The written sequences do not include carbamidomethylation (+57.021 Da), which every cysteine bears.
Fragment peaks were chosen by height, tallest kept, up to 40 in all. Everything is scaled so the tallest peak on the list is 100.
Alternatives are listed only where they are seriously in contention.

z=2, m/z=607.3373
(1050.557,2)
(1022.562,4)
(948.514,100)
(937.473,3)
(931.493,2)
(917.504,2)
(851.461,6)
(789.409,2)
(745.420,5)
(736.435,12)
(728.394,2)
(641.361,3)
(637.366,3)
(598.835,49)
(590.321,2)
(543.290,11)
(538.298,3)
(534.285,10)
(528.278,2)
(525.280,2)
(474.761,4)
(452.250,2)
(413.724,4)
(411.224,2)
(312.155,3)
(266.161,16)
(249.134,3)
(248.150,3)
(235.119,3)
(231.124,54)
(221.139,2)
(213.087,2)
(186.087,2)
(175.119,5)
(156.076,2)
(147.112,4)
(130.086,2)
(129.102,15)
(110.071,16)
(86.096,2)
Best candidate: KHPDVVYSLR
Match probability: 99%
Mods: none
Chemical formula: C55H88N16O15
Theoretical neutral mass: 1212.6615 Da
Matched intensity: 56%
Precursor neutral mass: 1212.660 Da
Fragment ions:
Imm-L/I: 86.096
Imm-H: 110.071
y1: 175.119
internal PD: 213.087
internal HP: 235.119
b2-18: 248.150
b2-17: 249.134
b2: 266.161
internal PDV: 312.155
internal PDVV: 411.224
y8^2+: 474.761
y9-18^2+: 534.285
y4: 538.298
y9^2+: 543.290
y5: 637.366
y6: 736.435
y7: 851.461
y8-17: 931.493
y8: 948.514

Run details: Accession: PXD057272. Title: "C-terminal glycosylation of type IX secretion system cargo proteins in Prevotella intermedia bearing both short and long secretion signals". The sample was taken from Prevotella intermedia ATCC 25611 = DSM 20706. Sample details: strain: ATCC 25611; medium: brain-heart infusion and tryptic soy broth with hemin, vitamin K and cysteine; time: 24 h growth. Proteins were subjected to digestion with trypsin. These spectra were measured on Orbitrap Fusion Lumos.